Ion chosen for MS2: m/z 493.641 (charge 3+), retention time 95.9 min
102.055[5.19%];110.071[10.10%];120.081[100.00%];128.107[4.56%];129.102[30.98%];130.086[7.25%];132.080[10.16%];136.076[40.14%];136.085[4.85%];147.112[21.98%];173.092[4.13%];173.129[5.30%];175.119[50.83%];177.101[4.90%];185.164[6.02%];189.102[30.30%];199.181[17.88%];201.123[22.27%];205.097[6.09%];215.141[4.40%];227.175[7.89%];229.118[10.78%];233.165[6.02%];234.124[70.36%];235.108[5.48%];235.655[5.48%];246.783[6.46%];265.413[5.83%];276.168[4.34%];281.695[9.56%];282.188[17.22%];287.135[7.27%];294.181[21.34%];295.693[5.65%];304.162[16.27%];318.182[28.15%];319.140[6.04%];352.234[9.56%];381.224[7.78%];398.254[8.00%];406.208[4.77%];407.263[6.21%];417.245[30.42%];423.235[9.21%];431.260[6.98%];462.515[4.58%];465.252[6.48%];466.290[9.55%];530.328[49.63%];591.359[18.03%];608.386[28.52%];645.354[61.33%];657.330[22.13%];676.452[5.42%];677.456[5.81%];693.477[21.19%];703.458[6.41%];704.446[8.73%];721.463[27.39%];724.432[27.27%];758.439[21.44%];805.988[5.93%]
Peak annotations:
| m/z | ion |
|---|---|
| 175.119 | y1 |
| 304.162 | y2 |
| 417.245 | y3 |
| 530.328 | y4 |
| 645.354 | y5 |
| 758.439 | y6 |
| 398.254 | b3 |
| 608.386 | b5 |
| 721.463 | b6 |
| 287.135 | y2-17 |
| 381.224 | b3-17 |
| 591.359 | b5-17 |
| 295.693 | b5-18^2+ |
| 703.458 | b6-18 |
| 704.446 | b6-17 |
| 352.234 | b6-18^2+ |
| 466.290 | b8-18^2+ |
| 693.477 | a6 |
| 102.055 | immonium E |
Peptide candidates:
#1 QLRPLLLDLLER	very strong
PTMs: none
Formula: C67H119N19O18
Calculated mass: 1477.8980 Da
Matched intensity: 38%
From protein: Midasin (MDN1, Q9NU22)
Residues: 64-75
Protein's organism: Homo sapiens
Stretches of unproven order: Q1-R3, P4-L5

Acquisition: The sample comes from Homo sapiens. For digestion, trypsin was used. Spectra were recorded on Q Exactive using HCD fragmentation.